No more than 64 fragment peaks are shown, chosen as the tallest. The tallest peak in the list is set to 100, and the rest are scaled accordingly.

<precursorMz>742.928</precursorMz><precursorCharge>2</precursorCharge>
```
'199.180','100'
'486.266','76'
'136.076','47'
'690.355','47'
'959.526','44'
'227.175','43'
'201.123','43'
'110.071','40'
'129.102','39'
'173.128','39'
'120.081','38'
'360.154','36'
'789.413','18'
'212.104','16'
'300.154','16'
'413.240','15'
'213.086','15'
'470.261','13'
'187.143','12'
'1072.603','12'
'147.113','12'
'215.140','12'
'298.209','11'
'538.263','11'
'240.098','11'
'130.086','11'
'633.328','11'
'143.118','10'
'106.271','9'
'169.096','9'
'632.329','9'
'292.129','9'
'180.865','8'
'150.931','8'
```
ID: LIADIGLVGFPNAGK, 99%
Modifications: none
Backbone bonds with an ion: 9 of 14
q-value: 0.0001
From protein: GTPase Obg (obg, O25074)
Protein positions: 155-169
Residues whose order the peaks leave open: G6-L7, P11-G14
Peaks accounted for: y_1 at 147.11; y_5 at 486.27; y_6 at 633.33; y_7 at 690.36; y_8 at 789.41; y_10 at 959.53; y_11 at 1072.60; b_2 at 227.18; b_3 at 298.21; b_4 at 413.24; y_1-H2O at 129.10; y_1-NH3 at 130.09; a_2 at 199.18; internal-PN at 212.10; internal-IAD at 300.15; imm F at 120.08

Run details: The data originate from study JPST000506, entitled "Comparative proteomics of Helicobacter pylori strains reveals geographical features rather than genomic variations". Sample details: organism: Helicobacter pylori. Enzyme: trypsin.